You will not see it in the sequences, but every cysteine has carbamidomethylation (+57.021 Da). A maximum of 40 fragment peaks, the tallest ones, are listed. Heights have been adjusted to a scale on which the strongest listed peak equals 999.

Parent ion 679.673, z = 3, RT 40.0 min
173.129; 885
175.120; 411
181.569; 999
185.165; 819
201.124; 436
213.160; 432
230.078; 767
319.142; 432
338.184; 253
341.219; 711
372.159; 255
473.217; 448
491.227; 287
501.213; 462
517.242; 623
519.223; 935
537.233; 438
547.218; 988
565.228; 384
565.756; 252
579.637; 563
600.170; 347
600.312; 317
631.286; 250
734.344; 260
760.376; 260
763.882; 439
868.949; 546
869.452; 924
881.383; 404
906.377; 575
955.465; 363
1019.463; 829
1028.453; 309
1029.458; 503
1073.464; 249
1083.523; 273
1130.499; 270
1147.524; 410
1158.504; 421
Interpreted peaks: y1 (175.120); y7 (734.344); y10 (1073.464); y10^2 (537.233); y13^2 (763.882); y15^2 (868.949); y15^3 (579.637); b2 (230.078); y15^2 isotope (869.452)
Putative peptide: DNAPLK(+42.01)K(+42.01)LDSHTQSGGER [0.35]
Measured neutral mass: 2035.997 Da

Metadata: The sample originates from Saccharomyces cerevisiae. The sample: material: cells; medium: medium lacking leucine and uracil. Protease: trypsin. MS2 spectra: HCD, acquired on Orbitrap Eclipse.